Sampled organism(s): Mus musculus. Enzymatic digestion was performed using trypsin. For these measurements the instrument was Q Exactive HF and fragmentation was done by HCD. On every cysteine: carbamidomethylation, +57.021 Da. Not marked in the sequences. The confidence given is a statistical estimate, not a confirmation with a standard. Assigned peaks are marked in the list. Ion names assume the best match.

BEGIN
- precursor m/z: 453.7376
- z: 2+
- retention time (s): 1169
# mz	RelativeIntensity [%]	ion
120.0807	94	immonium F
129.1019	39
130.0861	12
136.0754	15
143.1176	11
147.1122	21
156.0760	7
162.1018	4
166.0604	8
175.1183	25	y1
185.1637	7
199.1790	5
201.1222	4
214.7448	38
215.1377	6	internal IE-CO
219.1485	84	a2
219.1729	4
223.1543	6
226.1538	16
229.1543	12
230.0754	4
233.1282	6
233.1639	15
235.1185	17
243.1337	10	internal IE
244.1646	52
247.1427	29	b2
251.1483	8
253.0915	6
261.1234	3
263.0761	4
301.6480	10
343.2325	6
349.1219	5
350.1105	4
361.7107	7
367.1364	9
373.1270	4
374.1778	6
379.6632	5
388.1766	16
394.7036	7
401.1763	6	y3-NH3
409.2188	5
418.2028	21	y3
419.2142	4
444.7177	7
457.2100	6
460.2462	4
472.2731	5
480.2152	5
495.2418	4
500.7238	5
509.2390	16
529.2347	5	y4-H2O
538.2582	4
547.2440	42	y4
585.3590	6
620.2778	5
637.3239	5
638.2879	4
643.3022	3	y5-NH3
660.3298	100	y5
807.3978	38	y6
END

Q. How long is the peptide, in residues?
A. 7 residues in total.

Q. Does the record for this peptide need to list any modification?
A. The answer is no.

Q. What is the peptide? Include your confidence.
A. VFIENER
Probability: 0.98
Next best: none

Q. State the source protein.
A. Mucin-2 (Fcgbpl1, E9PVG8), residues 489 to 495.